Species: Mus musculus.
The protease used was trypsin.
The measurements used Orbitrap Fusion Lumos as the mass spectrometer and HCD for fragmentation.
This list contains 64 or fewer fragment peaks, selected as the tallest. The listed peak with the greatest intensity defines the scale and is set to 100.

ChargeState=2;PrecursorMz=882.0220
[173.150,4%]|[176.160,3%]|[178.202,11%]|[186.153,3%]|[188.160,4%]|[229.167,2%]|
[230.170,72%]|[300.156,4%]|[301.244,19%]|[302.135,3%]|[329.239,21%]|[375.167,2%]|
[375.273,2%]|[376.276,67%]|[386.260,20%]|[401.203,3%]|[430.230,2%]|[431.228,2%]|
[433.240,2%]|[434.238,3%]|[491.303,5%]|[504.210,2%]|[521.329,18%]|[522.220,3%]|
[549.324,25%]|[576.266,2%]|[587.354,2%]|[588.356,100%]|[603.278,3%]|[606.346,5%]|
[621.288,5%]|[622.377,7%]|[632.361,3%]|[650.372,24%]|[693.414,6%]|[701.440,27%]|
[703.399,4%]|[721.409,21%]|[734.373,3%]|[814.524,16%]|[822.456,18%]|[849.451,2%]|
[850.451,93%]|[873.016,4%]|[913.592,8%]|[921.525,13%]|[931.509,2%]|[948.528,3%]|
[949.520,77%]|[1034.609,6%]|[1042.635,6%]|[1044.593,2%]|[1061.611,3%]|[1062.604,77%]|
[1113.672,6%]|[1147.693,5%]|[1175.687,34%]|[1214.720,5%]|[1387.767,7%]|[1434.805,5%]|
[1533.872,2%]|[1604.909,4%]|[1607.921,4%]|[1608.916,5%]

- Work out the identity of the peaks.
  588.356 is y3+ | 850.451 is b6+ | 949.520 is b7+ | 1062.604 is b8+ | 230.170 is tag ion | 376.276 is y1+ | 1175.687 is b9+ | 701.440 is y4+ | 549.324 is b3+ | 650.372 is b4+ | 721.409 is b5+ | 329.239 is b1+ | 386.260 is b2+ | 301.244 is a1+ | 822.456 is a6+ | 521.329 is a3+ | 814.524 is y5+ | 921.525 is a7+ | 913.592 is y6+ | 1387.767 is b11+ | 622.377 is a4+ | 1034.609 is a8+ | 693.414 is a5+ | 1113.672 is y8+ | 1042.635 is y7+ | 491.303 is y2+ | 1147.693 is a9+ | 1434.805 is y11+ | 1214.720 is y9+ | 873.016 is p-H2O++ | 300.156 is internal AEV | 703.399 is b5-H2O+ | 302.135 is internal TAE | 632.361 is b4-H2O+ | 401.203 is internal TAEV | 931.509 is b7-H2O+ | 1044.593 is b8-H2O+

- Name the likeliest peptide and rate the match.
  [TMT6plex]-VGYTAEVLLPDK[TMT6plex]
ID confidence: secure, 99%

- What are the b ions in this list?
  b1, b2, b3, b4, b5, b6, b7, b8, b9 and b11.